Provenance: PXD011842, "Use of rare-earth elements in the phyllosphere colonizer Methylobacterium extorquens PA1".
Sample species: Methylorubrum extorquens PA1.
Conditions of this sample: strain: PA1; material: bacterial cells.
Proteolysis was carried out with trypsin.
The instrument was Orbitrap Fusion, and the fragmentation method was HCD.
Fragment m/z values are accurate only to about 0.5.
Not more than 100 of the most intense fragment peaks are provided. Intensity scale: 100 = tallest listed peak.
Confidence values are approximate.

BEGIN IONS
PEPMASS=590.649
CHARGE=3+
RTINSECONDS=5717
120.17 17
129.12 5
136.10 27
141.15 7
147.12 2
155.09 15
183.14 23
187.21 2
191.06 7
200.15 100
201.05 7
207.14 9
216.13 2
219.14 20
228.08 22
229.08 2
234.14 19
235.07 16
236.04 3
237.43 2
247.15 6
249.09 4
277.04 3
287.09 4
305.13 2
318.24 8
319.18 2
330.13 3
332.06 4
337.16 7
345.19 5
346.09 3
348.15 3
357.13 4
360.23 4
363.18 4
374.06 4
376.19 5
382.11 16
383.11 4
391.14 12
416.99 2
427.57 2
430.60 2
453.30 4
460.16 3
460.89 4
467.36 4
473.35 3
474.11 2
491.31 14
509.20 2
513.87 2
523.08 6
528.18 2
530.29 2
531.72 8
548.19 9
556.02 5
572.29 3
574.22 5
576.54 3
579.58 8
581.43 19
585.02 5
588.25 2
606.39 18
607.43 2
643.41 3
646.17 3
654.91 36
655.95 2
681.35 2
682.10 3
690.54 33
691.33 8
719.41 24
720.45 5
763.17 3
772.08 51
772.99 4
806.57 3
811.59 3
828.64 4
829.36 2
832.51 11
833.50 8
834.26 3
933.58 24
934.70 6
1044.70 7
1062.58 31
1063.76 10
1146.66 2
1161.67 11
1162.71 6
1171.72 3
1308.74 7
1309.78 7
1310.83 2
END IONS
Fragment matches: 200.15 [a2+], 772.08 [y13++], 654.91 [y11++], 690.54 [y12++], 1062.58 [y9+], 136.10 [immonium Y], 933.58 [y8+], 719.41 [y6+], 228.08 [b2+], 581.43 [y10++], 234.14 [y2+], 606.39 [y5+], 120.17 [immonium F], 491.31 [y4+], 391.14 [b3+], 832.51 [y7+], 1161.67 [y10+], 1063.76 [y9+ M+1], 531.72 [y9++], 833.50 [y7+ M+1], 1308.74 [y11+], 1309.78 [y11+ M+1], 1162.71 [y10+ M+1], 934.70 [y8+ M+1], 720.45 [y6+ M+1], 129.12 [y1-H2O+], 345.19 [y3-H2O+], 828.64 [y14++], 363.18 [y3+], 467.36 [y8++], 216.13 [y2-H2O+], 1146.66 [b10-H2O+], 147.12 [y1+], 607.43 [y5+ M+1]
Putative IDs:
1) NLYAFVETLIDKESK, probability 99%
Modified residues: none; Formula: C81H128N18O26; Matched intensity: 63%; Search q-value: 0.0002; Protein: NAD(P) transhydrogenase subunit alpha part 1 (KEC54_15500, A0AAX3WBF7); Taxon: Methylorubrum extorquens; Stretches of unproven order: none